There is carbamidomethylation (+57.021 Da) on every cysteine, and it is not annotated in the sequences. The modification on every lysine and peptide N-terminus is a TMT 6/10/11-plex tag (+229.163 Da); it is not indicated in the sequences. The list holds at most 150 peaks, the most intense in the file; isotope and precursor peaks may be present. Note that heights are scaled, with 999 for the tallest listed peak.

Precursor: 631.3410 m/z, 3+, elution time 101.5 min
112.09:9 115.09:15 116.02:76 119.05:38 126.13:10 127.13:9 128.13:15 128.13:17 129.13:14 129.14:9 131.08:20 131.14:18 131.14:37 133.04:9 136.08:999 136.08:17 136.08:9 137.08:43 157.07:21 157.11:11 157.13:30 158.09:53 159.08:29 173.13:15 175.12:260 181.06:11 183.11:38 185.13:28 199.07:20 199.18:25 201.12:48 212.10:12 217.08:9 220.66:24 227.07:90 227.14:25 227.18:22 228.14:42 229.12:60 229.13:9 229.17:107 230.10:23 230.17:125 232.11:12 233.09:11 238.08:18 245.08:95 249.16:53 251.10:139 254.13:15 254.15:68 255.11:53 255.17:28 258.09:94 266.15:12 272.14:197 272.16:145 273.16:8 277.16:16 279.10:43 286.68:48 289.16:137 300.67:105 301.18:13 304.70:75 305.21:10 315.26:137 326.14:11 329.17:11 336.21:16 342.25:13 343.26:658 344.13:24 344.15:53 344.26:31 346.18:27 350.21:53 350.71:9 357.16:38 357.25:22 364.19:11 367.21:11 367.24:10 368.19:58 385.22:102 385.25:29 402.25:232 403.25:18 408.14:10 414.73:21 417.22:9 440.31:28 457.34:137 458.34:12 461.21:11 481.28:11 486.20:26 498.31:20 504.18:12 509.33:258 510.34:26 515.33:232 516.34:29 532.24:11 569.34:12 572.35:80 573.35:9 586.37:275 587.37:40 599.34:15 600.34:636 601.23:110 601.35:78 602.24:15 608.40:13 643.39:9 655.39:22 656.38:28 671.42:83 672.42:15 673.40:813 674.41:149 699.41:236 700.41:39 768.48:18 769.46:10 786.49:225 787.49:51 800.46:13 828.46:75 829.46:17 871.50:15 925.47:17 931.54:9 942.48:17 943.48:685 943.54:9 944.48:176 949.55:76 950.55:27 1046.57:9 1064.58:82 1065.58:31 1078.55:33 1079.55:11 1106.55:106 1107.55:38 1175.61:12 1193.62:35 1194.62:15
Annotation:
136.08	imm Y
673.40	y6
943.48	b6
343.26	b1
600.34	b3
586.37	y5
175.12	y1
699.41	b4
402.25	y3
515.33	y4
786.49	y7
272.14	y2-NH3
944.48	b6+i
674.41	y6+i
272.16	LSA internal
251.10	DY-CO internal
289.16	y2
315.26	a1
230.17	whole tag
601.23	PCVED internal
1106.55	b7
385.22	y3-NH3
245.08	ED internal
258.09	PC internal
227.07	ED-H2O internal
671.42	a4
1064.58	y9
572.35	a3
601.35	b3+i
949.55	y8
828.46	b5
254.15	LSA-H2O internal
229.12	VE internal
249.16	YL-CO internal
344.15	VED internal
158.09	y1-NH3
787.49	y7+i
201.12	LS internal
279.10	DY internal
137.08	imm Y+i
228.14	LN internal
587.37	y5+i
700.41	b4+i
357.16	PCV internal
183.11	LS-H2O internal
1107.55	b7+i
131.14	reporter ion
1193.62	y10
1078.55	a7
1065.58	y9+i
344.26	b1+i
157.13	AI-CO internal
385.25	LSAI internal
516.34	y4+i
159.08	SA internal
440.31	b2
185.13	AI internal
656.38	y6-NH3
346.18	YLS-H2O internal
950.55	y8+i
486.20	PCVE internal
199.18	IL-CO internal
230.10	PC-CO internal
655.39	y6-H2O
227.18	IL internal
131.08	SA-CO internal
498.31	y4-NH3
131.14	reporter ion
768.48	y7-H2O
403.25	y3+i
829.46	b5+i
925.47	b6-H2O
128.13	reporter ion
277.16	YL internal
672.42	a4+i
173.13	LS-CO internal
602.24	PCVED internal+i
1194.62	y10+i
128.13	reporter ion
129.13	reporter ion
800.46	a5
1175.61	y10-H2O
504.18	CVED internal
569.34	y5-NH3
157.11	y1-H2O
364.19	YLS internal
1079.55	a7+i
326.14	VED-H2O internal
126.13	reporter ion
769.46	y7-NH3
408.14	EDY internal
112.09	imm R-NH3
217.08	ED-CO internal
133.04	imm C(cam)
931.54	y8-H2O
573.35	a3+i
1046.57	y9-H2O
127.13	reporter ion
129.14	reporter ion
273.16	LSA internal+i
Interpretation: LPCVEDYLSAILNR
Match confidence: near certain
Lower-ranked matches: n/a
PTMs: only the fixed ones | Chemical formula: C81[13C]4H139N20[15N]O25S | Calculated monoisotopic mass: 1891.0076 Da | Mass error: -3.4 ppm | Bonds covered: 13 of 13 | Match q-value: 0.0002 | Taxon: Mus musculus | Neutral mass: 1891.001 Da | Order taken from the database: none

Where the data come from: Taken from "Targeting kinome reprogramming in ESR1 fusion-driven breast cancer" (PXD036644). Organisms in this study: Homo sapiens and Mus musculus. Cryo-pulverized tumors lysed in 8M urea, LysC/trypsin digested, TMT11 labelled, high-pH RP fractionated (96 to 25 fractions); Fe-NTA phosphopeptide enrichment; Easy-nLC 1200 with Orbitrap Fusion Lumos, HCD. The protease here was trypsin. Fragment ions were generated by HCD.